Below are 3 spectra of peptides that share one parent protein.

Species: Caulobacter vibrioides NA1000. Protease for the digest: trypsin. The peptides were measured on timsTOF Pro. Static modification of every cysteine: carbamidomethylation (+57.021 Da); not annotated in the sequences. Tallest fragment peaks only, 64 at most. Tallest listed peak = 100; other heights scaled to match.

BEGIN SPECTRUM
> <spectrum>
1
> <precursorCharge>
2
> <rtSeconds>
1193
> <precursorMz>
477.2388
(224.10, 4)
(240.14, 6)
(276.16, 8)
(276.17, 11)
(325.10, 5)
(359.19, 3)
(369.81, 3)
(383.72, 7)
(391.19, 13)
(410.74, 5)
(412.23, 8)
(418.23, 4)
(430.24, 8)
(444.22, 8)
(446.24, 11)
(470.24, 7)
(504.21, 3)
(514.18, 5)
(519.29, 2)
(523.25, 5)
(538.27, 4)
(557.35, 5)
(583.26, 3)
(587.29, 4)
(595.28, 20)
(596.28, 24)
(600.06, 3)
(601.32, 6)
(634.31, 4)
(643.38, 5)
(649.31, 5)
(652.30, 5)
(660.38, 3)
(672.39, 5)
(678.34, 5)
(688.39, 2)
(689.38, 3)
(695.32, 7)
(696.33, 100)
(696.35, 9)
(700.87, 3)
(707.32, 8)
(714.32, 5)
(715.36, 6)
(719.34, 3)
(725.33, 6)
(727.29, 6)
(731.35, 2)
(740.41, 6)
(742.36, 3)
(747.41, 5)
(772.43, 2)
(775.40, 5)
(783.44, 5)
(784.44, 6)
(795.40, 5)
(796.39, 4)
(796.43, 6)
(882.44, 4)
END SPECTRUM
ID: ASVTGFDTR, probability 99%
Labelled peaks: 240.14 = b3-H2O | 276.17 = y2 | 359.19 = b4 | 391.19 = y3 | 538.27 = y4 | 595.28 = y5 | 696.33 = y6 | 795.40 = y7 | 882.44 = y8

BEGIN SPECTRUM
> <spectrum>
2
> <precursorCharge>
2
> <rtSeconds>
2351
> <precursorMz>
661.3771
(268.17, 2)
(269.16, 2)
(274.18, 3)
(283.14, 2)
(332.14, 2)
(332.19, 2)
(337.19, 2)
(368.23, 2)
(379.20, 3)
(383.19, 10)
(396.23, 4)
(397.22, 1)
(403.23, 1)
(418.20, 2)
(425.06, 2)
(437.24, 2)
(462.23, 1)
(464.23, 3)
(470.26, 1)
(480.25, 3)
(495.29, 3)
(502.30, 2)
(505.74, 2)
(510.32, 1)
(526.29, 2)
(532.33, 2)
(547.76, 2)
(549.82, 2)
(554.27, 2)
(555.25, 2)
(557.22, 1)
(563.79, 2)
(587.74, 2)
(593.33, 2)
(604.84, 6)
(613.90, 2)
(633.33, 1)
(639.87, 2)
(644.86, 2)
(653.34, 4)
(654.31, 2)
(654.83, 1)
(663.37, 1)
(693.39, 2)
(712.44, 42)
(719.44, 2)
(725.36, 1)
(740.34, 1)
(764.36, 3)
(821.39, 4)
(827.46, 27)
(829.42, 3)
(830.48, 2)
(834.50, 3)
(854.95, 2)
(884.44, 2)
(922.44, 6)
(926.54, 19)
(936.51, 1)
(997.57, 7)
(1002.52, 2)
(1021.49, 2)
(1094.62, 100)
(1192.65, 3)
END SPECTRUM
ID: INPAVDPLVEVR, probability 99%
Labelled peaks: 268.17 = PAV internal | 274.18 = y2 | 283.14 = NPA internal | 368.23 = a4 | 379.20 = b4-NH3 | 383.19 = PAVD internal | 396.23 = b4 | 403.23 = y3 | 480.25 = PAVDP internal | 495.29 = b5 | 502.30 = y4 | 593.33 = PAVDPL internal | 604.84 = y11^2+ | 712.44 = y6 | 827.46 = y7 | 926.54 = y8 | 997.57 = y9 | 1094.62 = y10

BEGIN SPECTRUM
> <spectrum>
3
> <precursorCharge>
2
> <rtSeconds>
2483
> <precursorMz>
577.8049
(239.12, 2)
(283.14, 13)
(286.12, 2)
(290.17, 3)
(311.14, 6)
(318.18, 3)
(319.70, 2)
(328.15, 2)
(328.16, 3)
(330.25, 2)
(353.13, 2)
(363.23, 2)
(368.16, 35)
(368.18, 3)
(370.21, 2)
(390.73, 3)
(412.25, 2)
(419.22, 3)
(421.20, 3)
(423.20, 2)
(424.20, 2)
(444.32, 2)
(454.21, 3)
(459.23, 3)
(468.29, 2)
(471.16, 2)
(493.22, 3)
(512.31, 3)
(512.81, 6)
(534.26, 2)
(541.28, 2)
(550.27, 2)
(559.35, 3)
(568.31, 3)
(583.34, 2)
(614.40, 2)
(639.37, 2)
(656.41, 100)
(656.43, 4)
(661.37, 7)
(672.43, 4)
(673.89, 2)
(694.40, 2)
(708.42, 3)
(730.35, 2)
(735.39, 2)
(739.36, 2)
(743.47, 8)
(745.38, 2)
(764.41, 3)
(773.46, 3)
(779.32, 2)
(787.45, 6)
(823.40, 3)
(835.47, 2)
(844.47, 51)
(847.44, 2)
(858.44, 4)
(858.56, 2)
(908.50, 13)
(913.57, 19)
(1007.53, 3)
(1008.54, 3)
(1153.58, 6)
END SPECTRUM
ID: FYGMPGTILR, probability 99%
Labelled peaks: 283.14 = a2 | 311.14 = b2 | 319.70 = y6-H2O^2+ | 368.16 = b3 | 559.35 = y5 | 639.37 = y6-NH3 | 656.41 = y6 | 787.45 = y7 | 844.47 = y8 | 1007.53 = y9

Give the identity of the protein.
TonB-dependent outer membrane receptor (CCNA_02792, A0A0H3CBJ1).

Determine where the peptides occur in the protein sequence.
INPAVDPLVEVR (46-57), FYGMPGTILR (376-385), ASVTGFDTR (790-798).

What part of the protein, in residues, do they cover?
The protein has 1028 residues and they cover 31 of them (3%).